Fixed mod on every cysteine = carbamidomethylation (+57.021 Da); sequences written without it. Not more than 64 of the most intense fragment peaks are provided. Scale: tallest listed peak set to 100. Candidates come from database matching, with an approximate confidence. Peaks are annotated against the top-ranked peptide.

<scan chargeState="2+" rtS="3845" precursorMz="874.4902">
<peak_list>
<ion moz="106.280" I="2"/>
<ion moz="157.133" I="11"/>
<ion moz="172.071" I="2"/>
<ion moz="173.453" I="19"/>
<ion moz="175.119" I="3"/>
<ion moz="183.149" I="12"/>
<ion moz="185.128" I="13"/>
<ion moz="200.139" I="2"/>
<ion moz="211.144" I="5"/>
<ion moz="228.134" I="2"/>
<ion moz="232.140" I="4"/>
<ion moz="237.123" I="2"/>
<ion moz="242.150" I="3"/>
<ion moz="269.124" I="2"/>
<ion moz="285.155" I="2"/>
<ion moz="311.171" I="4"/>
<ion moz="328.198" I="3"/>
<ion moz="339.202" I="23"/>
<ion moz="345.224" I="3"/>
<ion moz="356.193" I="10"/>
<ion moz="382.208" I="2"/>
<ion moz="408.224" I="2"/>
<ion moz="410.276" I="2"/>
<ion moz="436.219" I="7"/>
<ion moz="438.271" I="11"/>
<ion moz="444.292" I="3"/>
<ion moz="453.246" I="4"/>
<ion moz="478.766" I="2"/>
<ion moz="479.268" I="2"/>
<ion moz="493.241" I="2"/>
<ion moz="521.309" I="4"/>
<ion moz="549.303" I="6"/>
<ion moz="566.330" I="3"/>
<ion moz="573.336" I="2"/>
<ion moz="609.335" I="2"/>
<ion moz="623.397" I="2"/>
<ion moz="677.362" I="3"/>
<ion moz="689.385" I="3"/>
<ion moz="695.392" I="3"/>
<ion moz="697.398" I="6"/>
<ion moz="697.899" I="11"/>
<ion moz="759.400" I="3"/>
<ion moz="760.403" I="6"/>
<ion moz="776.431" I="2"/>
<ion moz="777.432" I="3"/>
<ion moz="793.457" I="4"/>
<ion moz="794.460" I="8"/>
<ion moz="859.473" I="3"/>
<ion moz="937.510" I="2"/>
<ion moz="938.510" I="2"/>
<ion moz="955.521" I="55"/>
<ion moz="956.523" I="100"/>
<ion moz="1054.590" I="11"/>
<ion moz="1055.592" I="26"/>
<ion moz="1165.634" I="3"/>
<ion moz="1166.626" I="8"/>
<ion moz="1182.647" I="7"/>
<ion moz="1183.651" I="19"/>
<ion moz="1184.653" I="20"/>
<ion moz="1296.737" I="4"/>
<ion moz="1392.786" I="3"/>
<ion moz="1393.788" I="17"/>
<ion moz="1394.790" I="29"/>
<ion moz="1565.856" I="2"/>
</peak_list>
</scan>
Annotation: y1 +R (175.119), y2 +G (232.140), y3 +L (345.224), y4 +V (444.292), y5 +E (573.336), y7 +GE (759.400), y9 +PV (955.521), y10 +V (1054.590), y11 +Q (1182.647), y13 +PI (1392.786), b2 +AL (185.128), b3 +G (242.150), b4 +N (356.193), b5 +P (453.246), b6 +I (566.330), b8 +QV (793.457), y3-NH3 (328.198), y9-H2O (937.510), b5-NH3 (436.219), b6-NH3 (549.303), b7-NH3 (677.362), b8-NH3 (776.431), a2 (157.133), int. GNP (269.124), int. LGN (285.155), int. PIQ (339.202), int. LGNP (382.208), int. PIQV (438.271), y9-H2O M+1 (938.510)
Matches:
1. ALGNPIQVPVGEEVLGR | secure
Modifications: none
Formula: C77H130N22O24
Precursor mass error: +1.7 ppm
Share of listed intensity explained: 38%
Bonds covered: 13 of 16
Neutral mass: 1746.966 Da
Order not shown by the fragments: A1-L2, P9-V10, G11-E12

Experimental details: Species listed for the study: Sulfurospirillum multivorans and Sulfurospirillum cavolei NBRC 109482. Experimental condition: material: cells; extract: crude extract, short SDS gel cleanup. Enzyme: trypsin. Instrument used: Orbitrap Fusion. Fragmentation used: HCD.